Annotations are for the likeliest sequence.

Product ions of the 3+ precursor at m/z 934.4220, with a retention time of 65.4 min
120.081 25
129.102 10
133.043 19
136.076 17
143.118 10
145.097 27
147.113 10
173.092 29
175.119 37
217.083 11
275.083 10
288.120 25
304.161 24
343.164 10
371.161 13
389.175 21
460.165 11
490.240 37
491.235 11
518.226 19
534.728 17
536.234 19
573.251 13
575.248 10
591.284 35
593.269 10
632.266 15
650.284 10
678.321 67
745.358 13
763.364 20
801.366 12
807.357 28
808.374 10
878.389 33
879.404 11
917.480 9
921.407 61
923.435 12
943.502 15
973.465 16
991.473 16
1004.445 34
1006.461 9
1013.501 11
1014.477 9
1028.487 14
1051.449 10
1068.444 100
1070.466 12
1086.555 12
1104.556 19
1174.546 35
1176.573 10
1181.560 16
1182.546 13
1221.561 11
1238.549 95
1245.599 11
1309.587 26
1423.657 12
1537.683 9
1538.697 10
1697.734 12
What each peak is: 1068.444 -> y8 | 1238.549 -> y10 | 678.321 -> y5 | 921.407 -> y7 | 175.119 -> y1 | 490.240 -> y3 | 591.284 -> y4 | 1174.546 -> y10-64 | 1004.445 -> y8-64 | 878.389 -> b9 | 173.092 -> b2 | 807.357 -> y6 | 145.097 -> a2 | 1309.587 -> y11 | 120.081 -> imm(F) | 288.120 -> b3 | 304.161 -> y2 | 763.364 -> b8 | 518.226 -> b5-18 | 1104.556 -> b11 | 133.043 -> imm(C(cam)) | 536.234 -> b5 | 534.728 -> y8(2+) | 991.473 -> b10 | 973.465 -> b10-18 | 632.266 -> b7-18 | 371.161 -> b4-18 | 745.358 -> b8-18 | 1086.555 -> b11-18 | 217.083 -> internal DT | 460.165 -> internal C(+57.02)NNA | 343.164 -> internal GGID | 1538.697 -> y13 13C | 275.083 -> internal C(+57.02)N | 650.284 -> b7 | 575.248 -> b6-18 | 1537.683 -> y13
Proposed sequence: TADTFGGIDILC(+57.02)NNAGIM(+15.99)NESTWER
Probability correct: 0.99
Alternatives: none found
PTMs: carbamidomethylation on C12 and oxidation on M18 | Calculated mass: 2800.2432 Da | Precursor mass error: +0.3 ppm | Explained intensity: 76% | Backbone bonds with an ion: 19 of 24 | Order not shown by the fragments: T1-A2, T4-F5, G16-I17

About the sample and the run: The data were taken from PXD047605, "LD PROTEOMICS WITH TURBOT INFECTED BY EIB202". Material from Scophthalmus maximus was analysed. Sample conditions: material: liver lipid droplets; time: 48 hours post-injection; treatment: PBS injection (control). The proteins had been digested by trypsin. These are HCD spectra acquired on Q Exactive HF.